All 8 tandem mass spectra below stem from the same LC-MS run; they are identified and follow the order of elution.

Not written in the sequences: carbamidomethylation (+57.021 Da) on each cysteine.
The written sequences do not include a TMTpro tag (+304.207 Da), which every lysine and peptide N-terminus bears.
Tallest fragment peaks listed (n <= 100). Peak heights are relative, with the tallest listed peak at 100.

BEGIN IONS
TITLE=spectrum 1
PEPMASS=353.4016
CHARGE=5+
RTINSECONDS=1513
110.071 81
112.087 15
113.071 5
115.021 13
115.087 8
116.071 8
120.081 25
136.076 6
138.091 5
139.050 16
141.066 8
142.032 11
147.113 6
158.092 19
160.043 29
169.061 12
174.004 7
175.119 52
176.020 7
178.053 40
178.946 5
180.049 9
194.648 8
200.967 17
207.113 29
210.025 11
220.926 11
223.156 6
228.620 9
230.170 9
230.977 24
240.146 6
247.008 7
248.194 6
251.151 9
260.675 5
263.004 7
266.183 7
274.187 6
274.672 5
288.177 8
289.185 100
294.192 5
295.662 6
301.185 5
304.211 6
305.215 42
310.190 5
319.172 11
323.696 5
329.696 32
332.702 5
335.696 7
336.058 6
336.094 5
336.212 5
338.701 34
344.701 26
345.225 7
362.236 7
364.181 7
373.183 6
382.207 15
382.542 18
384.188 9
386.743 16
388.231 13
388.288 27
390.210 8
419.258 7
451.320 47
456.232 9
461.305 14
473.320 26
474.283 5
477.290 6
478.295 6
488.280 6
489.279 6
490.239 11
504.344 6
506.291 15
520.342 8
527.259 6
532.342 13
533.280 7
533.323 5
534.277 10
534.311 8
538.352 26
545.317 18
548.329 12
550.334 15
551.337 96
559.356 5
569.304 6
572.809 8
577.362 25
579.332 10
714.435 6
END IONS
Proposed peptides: {"GGSLPARHQVHGSR": 0.99}
Mods: only the fixed ones
Calculated monoisotopic mass: 1761.9671 Da
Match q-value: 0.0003
Protein match: Basement membrane-specific heparan sulfate proteoglycan core protein (Hspg2, E9PZ16)
Peaks accounted for:
- immonium H, 110.071
- immonium R-NH3, 112.087
- y1-NH3, 158.092
- y1, 175.119
- y4(2+), 228.620
- tag ion, 305.215
- y3, 319.172
- b1, 362.236
- y10(3+), 382.207
- y10(3+) M+1, 382.542
- b2, 419.258
- y4, 456.232
- a3, 478.295
- b3-H2O, 488.280
- b3, 506.291
- y10(2+), 572.809

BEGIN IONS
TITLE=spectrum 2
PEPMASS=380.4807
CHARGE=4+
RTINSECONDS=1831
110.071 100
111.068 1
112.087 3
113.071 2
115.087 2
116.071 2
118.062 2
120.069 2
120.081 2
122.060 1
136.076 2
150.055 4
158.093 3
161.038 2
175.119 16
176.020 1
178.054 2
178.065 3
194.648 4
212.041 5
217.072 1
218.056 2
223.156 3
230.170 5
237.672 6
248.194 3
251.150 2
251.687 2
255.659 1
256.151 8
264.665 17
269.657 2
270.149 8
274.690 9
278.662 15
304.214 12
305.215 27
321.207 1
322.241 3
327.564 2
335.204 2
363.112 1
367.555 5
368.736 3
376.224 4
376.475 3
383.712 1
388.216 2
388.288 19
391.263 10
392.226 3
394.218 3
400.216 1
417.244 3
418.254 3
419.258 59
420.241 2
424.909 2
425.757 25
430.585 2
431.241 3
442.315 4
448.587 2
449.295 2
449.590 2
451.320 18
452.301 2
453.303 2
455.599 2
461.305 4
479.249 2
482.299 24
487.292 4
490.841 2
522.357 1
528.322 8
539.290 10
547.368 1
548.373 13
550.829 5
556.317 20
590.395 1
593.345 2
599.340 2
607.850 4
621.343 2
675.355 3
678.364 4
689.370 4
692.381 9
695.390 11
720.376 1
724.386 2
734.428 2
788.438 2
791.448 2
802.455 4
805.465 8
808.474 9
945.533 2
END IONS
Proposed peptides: {"NHLNEKR": 0.99}
Mods: only the fixed ones
Calculated monoisotopic mass: 1517.8924 Da
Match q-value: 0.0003
Protein match: Required for meiotic nuclear division protein 1 homolog (Rmnd1, Q8CI78)
Peaks accounted for:
- immonium H, 110.071
- immonium R-NH3, 112.087
- y1-NH3, 158.093
- y1, 175.119
- int(HL-CO), 223.156
- int(HL), 251.150
- b2-H2O(2+), 269.657
- b2-NH3(2+), 270.149
- b2(2+), 278.662
- y2(2+), 304.214
- tag ion, 305.215
- b3(2+), 335.204
- y6(3+), 367.555
- y3(2+), 368.736
- prec-NH3(4+), 376.224
- prec-NH3(4+) M+1, 376.475
- b4-NH3(2+), 383.712
- a1, 391.263
- b4(2+), 392.226
- y4-NH3(2+), 417.244
- b1, 419.258
- y4(2+), 425.757
- y5(2+), 482.299
- a2, 528.322
- b2-NH3, 539.290
- y6(2+), 550.829
- b2, 556.317
- y2-NH3, 590.395

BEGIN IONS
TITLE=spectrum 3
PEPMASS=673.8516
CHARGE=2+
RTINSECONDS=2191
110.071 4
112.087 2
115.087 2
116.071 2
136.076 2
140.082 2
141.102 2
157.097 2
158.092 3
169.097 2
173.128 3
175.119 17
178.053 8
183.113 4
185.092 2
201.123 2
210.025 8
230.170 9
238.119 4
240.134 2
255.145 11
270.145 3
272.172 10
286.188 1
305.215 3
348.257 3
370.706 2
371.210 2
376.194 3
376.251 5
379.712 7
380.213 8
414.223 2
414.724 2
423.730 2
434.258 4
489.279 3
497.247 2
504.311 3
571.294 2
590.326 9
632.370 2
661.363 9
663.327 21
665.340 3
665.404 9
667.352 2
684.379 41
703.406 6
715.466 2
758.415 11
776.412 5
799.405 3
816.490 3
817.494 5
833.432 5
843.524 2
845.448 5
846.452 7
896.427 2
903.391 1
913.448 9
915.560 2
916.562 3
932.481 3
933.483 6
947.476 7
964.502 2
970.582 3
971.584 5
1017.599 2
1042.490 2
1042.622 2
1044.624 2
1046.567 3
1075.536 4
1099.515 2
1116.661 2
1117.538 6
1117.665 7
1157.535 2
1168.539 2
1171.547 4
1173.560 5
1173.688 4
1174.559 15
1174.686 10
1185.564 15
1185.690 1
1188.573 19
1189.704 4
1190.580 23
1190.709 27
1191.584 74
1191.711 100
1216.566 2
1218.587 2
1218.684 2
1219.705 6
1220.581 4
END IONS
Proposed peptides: {"ENDLGNQPR": 0.99}
Mods: only the fixed ones
Calculated monoisotopic mass: 1345.6911 Da
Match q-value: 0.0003
Protein match: Meckelin (Tmem67, Q8BR76)
Peaks accounted for:
- immonium R-NH3, 112.087
- y1-NH3, 158.092
- y1, 175.119
- y2-NH3, 255.145
- y2, 272.172
- tag ion, 305.215
- b1, 434.258
- y4-NH3, 497.247
- y5, 571.294
- b3, 663.327
- prec-NH3(2+), 665.340
- y6-NH3, 667.352
- y6, 684.379
- b4, 776.412
- y7, 799.405
- b5, 833.432
- y8-NH3, 896.427
- y8, 913.448
- b6, 947.476
- b7, 1075.536

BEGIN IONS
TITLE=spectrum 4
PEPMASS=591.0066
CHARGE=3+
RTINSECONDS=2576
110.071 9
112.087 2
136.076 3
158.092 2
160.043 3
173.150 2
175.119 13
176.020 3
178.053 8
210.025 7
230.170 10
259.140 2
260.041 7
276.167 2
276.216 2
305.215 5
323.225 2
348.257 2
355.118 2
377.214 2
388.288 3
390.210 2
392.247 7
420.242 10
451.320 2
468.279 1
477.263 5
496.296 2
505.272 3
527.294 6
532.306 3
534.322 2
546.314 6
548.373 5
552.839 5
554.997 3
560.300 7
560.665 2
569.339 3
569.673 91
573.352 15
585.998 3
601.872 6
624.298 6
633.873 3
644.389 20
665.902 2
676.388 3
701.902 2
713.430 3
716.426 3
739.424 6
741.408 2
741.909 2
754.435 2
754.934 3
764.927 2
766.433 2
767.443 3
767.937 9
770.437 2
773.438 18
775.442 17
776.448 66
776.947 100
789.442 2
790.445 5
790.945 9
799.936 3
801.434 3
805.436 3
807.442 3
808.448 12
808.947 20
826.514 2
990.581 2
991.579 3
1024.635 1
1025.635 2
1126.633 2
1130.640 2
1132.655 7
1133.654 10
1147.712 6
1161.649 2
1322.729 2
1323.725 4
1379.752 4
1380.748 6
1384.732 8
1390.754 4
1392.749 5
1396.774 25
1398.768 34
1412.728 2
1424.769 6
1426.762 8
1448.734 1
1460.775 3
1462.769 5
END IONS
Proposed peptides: {"DGM[+15.9949]PLKQTTR": 0.90}
Mods: oxidation on M3
Calculated monoisotopic mass: 1769.9955 Da
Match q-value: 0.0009
Peaks accounted for:
- immonium R-NH3, 112.087
- y1-NH3, 158.092
- y1, 175.119
- y2-NH3, 259.140
- y2, 276.167
- tag ion, 305.215
- y3, 377.214
- a1, 392.247
- b1, 420.242
- b2, 477.263
- y4, 505.272
- b3-CH4SO, 560.300
- prec-CH4SO(3+), 569.673
- b3, 624.298
- b6(2+), 633.873
- y9-CH4SO(2+), 644.389
- y9(2+), 676.388
- b8-H2O(2+), 739.424
- b5-CH4SO, 770.437
- y7, 1147.712

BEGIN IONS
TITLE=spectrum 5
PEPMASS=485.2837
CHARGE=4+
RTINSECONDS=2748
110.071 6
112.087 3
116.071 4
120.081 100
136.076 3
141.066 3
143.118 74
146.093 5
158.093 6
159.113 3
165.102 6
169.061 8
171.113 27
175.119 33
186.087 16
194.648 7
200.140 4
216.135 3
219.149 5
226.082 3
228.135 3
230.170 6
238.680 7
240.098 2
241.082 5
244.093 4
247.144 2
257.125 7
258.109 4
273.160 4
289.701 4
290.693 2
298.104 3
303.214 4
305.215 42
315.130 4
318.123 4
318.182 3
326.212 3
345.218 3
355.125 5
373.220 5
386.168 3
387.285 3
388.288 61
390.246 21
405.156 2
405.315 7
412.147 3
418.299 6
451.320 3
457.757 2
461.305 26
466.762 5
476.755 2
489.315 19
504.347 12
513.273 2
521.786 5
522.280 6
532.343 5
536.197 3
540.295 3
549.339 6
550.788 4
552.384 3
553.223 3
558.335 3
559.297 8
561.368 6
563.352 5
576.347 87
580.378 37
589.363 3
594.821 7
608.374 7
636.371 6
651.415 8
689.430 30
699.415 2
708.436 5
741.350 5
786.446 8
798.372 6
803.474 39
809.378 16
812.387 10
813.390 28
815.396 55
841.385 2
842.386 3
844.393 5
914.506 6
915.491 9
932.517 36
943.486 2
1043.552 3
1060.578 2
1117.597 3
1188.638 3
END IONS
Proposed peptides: {"RDLNEELEALK": 0.85}
Mods: only the fixed ones
Calculated monoisotopic mass: 1937.1079 Da
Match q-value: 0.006
Peaks accounted for:
- immonium R-NH3, 112.087
- tag ion, 305.215
- b3(2+), 345.218
- y1, 451.320
- b5-H2O(2+), 457.757
- b5(2+), 466.762
- b6-H2O(2+), 522.280
- b2-H2O, 558.335
- b2, 576.347
- b3, 689.430
- b4-NH3, 786.446
- b4, 803.474
- b5-H2O, 914.506
- b5-NH3, 915.491
- b5, 932.517
- b6-H2O, 1043.552

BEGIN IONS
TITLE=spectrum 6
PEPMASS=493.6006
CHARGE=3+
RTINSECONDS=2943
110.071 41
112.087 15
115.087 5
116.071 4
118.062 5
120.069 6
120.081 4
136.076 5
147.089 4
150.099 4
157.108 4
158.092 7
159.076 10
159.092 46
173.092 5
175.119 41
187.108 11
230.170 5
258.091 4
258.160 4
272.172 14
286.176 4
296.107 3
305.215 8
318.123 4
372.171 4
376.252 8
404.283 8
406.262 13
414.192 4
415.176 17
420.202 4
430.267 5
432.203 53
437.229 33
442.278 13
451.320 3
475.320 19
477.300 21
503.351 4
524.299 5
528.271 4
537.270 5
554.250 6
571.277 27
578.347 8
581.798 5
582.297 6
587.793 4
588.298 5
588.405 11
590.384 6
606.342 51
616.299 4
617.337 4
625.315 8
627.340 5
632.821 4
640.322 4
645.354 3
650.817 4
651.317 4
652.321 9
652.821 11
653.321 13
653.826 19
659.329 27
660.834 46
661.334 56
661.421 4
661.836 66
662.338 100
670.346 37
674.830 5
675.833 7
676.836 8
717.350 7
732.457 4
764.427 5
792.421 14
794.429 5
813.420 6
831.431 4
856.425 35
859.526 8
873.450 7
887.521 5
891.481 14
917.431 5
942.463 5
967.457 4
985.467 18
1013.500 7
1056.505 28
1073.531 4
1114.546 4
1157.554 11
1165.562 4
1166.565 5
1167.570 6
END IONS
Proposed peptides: {"TAEWVRPCR": 0.99}
Mods: only the fixed ones
Calculated monoisotopic mass: 1477.7785 Da
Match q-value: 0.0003
Protein match: E3 ubiquitin-protein ligase MARCHF5 (Marchf5, Q3KNM2)
Peaks accounted for:
- immonium R-NH3, 112.087
- y1-H2O, 157.108
- y1-NH3, 158.092
- immonium W, 159.092
- y1, 175.119
- tag ion, 305.215
- y2-NH3, 318.123
- b1, 406.262
- y3-H2O, 414.192
- y3-NH3, 415.176
- y3, 432.203
- y6(2+), 437.229
- b2, 477.300
- b6(2+), 524.299
- y8(2+), 537.270
- y4-NH3, 571.277
- a3, 578.347
- y4, 588.298
- b3, 606.342
- y5-NH3, 670.346
- a4, 764.427
- b4, 792.421
- y6-NH3, 856.425
- y6, 873.450
- y7-NH3, 985.467
- y8-NH3, 1056.505
- y8, 1073.531

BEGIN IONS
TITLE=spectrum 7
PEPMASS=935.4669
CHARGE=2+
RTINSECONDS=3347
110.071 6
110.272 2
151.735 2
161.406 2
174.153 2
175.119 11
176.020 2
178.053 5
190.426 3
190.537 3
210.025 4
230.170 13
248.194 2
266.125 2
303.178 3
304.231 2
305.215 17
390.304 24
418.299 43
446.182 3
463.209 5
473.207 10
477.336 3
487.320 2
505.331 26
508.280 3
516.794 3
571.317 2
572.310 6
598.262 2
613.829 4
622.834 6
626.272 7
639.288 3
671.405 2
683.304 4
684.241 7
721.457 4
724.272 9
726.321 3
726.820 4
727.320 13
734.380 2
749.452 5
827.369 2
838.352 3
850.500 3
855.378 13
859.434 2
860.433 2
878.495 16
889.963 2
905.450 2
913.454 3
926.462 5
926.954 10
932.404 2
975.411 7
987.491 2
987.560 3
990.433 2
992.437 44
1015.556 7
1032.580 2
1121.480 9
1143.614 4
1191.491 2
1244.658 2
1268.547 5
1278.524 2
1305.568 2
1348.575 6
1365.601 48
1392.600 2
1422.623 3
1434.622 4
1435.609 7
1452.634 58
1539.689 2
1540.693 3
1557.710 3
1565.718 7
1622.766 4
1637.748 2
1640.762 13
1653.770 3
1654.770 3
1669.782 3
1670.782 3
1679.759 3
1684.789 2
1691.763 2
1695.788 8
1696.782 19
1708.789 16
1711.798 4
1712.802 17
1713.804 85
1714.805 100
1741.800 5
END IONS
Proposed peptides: {"ISPFEHQTYCQR": 0.99}
Mods: only the fixed ones
Calculated monoisotopic mass: 1868.9164 Da
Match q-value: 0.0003
Peaks accounted for:
- immonium H, 110.071
- y1, 175.119
- int(HQ), 266.125
- y2, 303.178
- tag ion, 305.215
- a1, 390.304
- b1, 418.299
- y3-NH3, 446.182
- y3, 463.209
- a2, 477.336
- b2-H2O, 487.320
- b2, 505.331
- b6(2+), 508.280
- b7(2+), 572.310
- b8-H2O(2+), 613.829
- b8(2+), 622.834
- y4, 626.272
- int(PFEHQ), 639.288
- y10(2+), 683.304
- a4, 721.457
- y11(2+), 726.820
- y5, 727.320
- b4, 749.452
- y6-NH3, 838.352
- a5, 850.500
- y6, 855.378
- b5, 878.495
- prec-H2O(2+), 926.462
- prec-NH3(2+), 926.954
- y7-NH3, 975.411
- a6, 987.560
- y7, 992.437
- b6, 1015.556
- y8, 1121.480
- b7, 1143.614
- b8, 1244.658
- y9, 1268.547
- y10-NH3, 1348.575
- y10, 1365.601
- y11-H2O, 1434.622
- y11-NH3, 1435.609
- y11, 1452.634

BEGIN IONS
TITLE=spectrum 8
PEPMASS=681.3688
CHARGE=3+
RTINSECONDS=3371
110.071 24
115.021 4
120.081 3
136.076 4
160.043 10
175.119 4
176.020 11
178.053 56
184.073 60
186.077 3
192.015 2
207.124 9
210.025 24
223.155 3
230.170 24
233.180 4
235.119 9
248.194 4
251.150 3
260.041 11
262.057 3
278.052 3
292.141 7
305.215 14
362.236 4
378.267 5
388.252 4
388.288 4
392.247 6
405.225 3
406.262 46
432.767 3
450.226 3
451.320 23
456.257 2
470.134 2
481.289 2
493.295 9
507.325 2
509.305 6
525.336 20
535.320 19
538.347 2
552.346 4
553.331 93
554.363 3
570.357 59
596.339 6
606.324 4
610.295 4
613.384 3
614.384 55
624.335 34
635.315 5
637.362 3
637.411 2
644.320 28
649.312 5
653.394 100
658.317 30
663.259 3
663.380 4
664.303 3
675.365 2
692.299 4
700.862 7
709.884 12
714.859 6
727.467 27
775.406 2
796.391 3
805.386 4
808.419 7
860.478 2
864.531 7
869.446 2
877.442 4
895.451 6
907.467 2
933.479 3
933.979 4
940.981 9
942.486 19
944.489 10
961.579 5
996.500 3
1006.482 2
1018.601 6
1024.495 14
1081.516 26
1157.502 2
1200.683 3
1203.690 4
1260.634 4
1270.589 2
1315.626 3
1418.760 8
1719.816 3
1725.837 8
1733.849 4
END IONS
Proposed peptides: {"STMPSSEGPHIYK": 0.99}
Mods: only the fixed ones
Calculated monoisotopic mass: 2041.0800 Da
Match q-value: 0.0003
Peaks accounted for:
- immonium H, 110.071
- immonium Y, 136.076
- int(GPH), 292.141
- tag ion, 305.215
- b1, 392.247
- int(GPHI), 405.225
- y4(2+), 432.767
- y1, 451.320
- y5(2+), 481.289
- b2, 493.295
- a3, 596.339
- b3-H2O, 606.324
- y2, 614.384
- b3, 624.335
- b10-H2O(2+), 649.312
- b10(2+), 658.317
- prec-H2O(3+), 675.365
- y10(2+), 709.884
- b11(2+), 714.859
- y3, 727.467
- y11(2+), 775.406
- b12(2+), 796.391
- b5, 808.419
- y4, 864.531
- b6-H2O, 877.442
- b6, 895.451
- y5, 961.579
- a7, 996.500
- b7-H2O, 1006.482
- y6, 1018.601
- b7, 1024.495
- b8, 1081.516
- b10, 1315.626
- y10, 1418.760

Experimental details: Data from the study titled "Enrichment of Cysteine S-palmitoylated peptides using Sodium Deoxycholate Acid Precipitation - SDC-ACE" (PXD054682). Species listed for the study: Acyrthosiphon pisum and Mus musculus. Recorded for this sample: material: tissue membrane protein fraction (pooled TMT mix of six tissues); tmt channels: kidney, heart, brain, liver, brown adipose tissue, white adipose tissue (2 replicates each), tissue mixture; extract: SDC-ACE enriched de-palmitoylated peptides; method: TMTpro labelling, high pH RP fractionation, Orbitrap Exploris 480, HCD; fraction: high pH fraction 05. Protease used: trypsin. Peptides were fragmented with HCD.